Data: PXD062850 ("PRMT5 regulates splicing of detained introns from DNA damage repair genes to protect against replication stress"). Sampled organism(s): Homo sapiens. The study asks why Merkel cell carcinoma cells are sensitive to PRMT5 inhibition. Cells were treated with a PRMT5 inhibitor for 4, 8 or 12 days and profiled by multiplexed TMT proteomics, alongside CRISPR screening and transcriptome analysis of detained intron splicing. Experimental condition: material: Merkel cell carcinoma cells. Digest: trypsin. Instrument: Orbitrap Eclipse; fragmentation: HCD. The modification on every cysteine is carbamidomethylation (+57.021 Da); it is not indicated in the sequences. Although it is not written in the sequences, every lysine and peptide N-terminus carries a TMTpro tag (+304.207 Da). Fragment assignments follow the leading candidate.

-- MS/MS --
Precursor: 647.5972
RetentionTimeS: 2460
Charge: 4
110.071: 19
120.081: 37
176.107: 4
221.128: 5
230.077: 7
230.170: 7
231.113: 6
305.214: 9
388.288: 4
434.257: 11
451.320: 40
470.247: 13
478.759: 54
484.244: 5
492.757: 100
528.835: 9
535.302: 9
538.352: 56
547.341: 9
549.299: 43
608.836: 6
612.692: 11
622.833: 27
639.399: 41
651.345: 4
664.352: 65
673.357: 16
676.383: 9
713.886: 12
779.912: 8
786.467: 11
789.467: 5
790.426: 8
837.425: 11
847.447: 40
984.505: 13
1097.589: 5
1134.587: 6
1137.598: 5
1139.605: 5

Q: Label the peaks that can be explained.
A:
  451.320 y1
  538.352 y2
  639.399 y3
  786.467 y4
  434.257 b1
  547.341 b2
  676.383 b3
  790.426 b4
  847.447 b5
  984.505 b6
  492.757 b6²⁺
  1097.589 b7
  549.299 b7²⁺
  622.833 b8²⁺
  673.357 b9²⁺
  779.912 b11²⁺
  837.425 b12²⁺
  484.244 b6-NH3²⁺
  664.352 b9-H2O²⁺
  713.886 b10-H2O²⁺
  230.077 internal ND
  110.071 immonium H
  120.081 immonium F
  305.214 cleaved tag

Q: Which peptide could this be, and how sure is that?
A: EIENGHIFTVNDQFTSK - 99%

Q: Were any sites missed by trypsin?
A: No.

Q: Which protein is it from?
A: Cullin-3 (CUL3, Q13618), residues 652 to 668.

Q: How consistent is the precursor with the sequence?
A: m/z (calc) = 647.5967; error = +0.8 ppm.